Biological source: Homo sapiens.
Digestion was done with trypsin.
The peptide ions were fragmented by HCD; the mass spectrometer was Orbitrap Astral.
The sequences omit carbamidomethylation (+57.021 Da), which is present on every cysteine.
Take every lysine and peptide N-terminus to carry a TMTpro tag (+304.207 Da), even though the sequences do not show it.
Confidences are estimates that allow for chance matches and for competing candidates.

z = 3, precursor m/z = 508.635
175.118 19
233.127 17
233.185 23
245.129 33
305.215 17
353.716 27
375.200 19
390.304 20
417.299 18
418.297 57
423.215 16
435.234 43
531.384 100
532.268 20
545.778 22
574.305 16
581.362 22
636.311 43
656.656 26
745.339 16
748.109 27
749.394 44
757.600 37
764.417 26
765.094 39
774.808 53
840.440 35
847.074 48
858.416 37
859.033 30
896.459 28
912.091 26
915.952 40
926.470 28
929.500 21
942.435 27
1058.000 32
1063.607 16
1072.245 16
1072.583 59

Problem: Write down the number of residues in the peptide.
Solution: It contains 10 residues.

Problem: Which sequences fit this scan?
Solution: LLPFLSNPYR (prob. 99%)

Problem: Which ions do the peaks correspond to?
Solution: y1 +R 175.118, y3 +PY 435.234, y5 +SN 636.311, y6 +L 749.394, y6²⁺ 375.200, y7 +F 896.459, b1 +L 418.297, b2 +L 531.384, a1 390.304, whole tag 305.215